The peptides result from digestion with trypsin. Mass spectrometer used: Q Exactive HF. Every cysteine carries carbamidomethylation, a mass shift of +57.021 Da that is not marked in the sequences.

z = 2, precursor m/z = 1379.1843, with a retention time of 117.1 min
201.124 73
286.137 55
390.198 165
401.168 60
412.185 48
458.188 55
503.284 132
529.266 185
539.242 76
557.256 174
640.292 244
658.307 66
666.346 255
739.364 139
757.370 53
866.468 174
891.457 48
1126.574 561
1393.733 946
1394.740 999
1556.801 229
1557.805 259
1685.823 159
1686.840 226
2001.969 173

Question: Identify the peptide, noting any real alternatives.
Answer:
1. DLGDGVTVDSIEYPGLPYSLYLNEK, probability 0.99

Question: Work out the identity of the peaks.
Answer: [(201.12, "a2"), (286.14, "b3"), (390.20, "y3"), (401.17, "b4"), (458.19, "b5"), (503.28, "y4"), (539.24, "b6-H2O"), (557.26, "b6"), (640.29, "b7-H2O"), (658.31, "b7"), (666.35, "y5"), (739.36, "b8-H2O"), (757.37, "b8"), (866.47, "y7"), (891.46, "y15-NH3^2+"), (1126.57, "y9"), (1393.73, "y12"), (1394.74, "y12 isotope"), (1556.80, "y13"), (1557.81, "y13 isotope"), (1685.82, "y14"), (1686.84, "y14 isotope")]